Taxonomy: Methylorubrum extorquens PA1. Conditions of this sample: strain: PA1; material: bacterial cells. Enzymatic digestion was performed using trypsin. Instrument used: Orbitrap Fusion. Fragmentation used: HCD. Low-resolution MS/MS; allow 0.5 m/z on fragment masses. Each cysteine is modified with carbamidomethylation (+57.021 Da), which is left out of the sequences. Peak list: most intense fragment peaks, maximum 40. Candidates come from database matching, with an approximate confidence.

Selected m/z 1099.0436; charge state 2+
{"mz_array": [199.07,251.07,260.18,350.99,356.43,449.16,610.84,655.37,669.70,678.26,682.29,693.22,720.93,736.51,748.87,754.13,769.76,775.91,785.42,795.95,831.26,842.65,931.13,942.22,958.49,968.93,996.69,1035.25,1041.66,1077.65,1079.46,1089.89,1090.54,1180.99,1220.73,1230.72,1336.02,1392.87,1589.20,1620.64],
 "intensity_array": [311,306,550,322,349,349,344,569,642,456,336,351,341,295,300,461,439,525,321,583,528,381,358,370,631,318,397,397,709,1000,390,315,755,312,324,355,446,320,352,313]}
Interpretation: DYAVQDLGN[+0.9840]GRTEFQIELK [0.55]
Explained peaks:
  260.18 y2
  1220.73 y10
  610.84 y10^2
  1392.87 y12
  1620.64 y14
  1041.66 y18^2
  449.16 b4
  251.07 a2
  1089.89 precursor-H2O^2